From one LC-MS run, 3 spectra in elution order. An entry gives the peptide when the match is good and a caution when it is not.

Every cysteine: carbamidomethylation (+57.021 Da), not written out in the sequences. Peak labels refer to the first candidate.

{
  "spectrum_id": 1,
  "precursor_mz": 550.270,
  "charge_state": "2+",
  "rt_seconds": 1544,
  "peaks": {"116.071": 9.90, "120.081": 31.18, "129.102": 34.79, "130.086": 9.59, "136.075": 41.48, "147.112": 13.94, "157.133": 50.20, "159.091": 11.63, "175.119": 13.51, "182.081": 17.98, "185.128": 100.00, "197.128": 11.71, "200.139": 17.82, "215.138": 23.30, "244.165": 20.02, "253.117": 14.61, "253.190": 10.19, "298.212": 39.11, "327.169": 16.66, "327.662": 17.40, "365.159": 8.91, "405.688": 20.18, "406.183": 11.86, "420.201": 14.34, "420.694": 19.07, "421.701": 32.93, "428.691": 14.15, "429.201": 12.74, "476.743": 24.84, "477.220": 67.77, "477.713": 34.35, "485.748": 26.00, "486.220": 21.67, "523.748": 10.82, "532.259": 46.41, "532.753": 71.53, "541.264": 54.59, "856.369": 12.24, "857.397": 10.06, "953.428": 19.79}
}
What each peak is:
| m/z | ion |
|---|---|
| 541.264 | p-H2O 2+ |
| 136.075 | immonium Y |
| 129.102 | y1-H2O |
| 485.748 | y8 2+ |
| 476.743 | y8-H2O 2+ |
| 215.138 | a2 |
| 244.165 | y2 |
| 953.428 | b8 |
| 420.694 | y7-NH3 2+ |
| 420.201 | y7-H2O 2+ |
| 147.112 | y1 |
| 429.201 | y7 2+ |
| 856.369 | b7 |
| 857.397 | y7 |
| 130.086 | y1-NH3 |
Matches:
1. EIGELYLPK with a calcium ion in place of two protons (+37.947 Da); the site is not settled | 90%

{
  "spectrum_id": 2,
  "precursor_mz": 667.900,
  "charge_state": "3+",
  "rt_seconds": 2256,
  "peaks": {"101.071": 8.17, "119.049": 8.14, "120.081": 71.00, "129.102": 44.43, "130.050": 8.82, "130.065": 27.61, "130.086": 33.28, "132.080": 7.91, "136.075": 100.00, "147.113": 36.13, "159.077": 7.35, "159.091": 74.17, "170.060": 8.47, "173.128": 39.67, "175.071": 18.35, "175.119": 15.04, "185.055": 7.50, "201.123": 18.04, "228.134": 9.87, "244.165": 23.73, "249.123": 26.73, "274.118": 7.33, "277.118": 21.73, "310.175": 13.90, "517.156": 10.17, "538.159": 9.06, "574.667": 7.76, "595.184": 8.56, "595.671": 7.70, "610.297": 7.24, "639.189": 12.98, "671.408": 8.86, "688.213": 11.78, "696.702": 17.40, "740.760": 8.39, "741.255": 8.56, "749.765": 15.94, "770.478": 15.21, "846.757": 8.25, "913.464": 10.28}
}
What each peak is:
| m/z | ion |
|---|---|
| 136.075 | immonium Y |
| 159.091 | immonium W |
| 120.081 | immonium F |
| 129.102 | y1-H2O |
| 147.113 | y1 |
| 130.086 | y1-NH3 |
| 175.071 | a2 |
| 749.765 | y11 2+ |
| 310.175 | y2 |
| 741.255 | y11-NH3 2+ |
| 740.760 | y11-H2O 2+ |
| 185.055 | b2-H2O |
| 610.297 | y4 |
Matches:
1. DSDWPFCSDEDWNYK with a calcium ion in place of two protons (+37.947 Da) (unlocalised) | 40%
2. something else | 60%

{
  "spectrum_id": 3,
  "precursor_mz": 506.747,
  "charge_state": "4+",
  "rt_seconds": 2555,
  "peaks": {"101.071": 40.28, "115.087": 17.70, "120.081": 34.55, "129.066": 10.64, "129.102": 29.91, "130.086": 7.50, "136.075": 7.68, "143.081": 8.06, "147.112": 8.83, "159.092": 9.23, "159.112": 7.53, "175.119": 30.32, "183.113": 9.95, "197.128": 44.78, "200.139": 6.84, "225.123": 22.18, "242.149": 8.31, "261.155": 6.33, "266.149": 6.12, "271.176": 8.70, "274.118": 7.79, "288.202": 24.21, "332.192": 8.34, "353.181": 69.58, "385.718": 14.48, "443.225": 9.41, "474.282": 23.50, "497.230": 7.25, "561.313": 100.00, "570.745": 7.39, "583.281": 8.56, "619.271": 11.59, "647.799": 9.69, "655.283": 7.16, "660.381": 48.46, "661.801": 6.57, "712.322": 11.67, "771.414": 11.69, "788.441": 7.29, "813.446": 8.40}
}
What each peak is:
| m/z | ion |
|---|---|
| 101.071 | immonium Q |
| 120.081 | immonium F |
| 129.102 | y1-H2O |
| 115.087 | a2 |
| 619.271 | y11 2+ |
| 443.225 | y4-NH3 |
| 147.112 | y1 |
| 332.192 | y3 |
| 143.081 | b2 |
| 130.086 | y1-NH3 |
| 570.745 | y10 2+ |
| 261.155 | y2 |
Matches:
1. AAPSVTLFPPSSEELQANK, carrying a potassium ion in place of a proton (+37.956 Da) at an undetermined site | 40%
2. something else | 60%

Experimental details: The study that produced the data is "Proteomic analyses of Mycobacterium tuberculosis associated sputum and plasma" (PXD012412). Organisms in this study: Mycobacterium tuberculosis and Homo sapiens. The sample: material: blood plasma; extract: FASP tryptic digest. Protease: trypsin. Instrument: Q Exactive (fragmentation by HCD).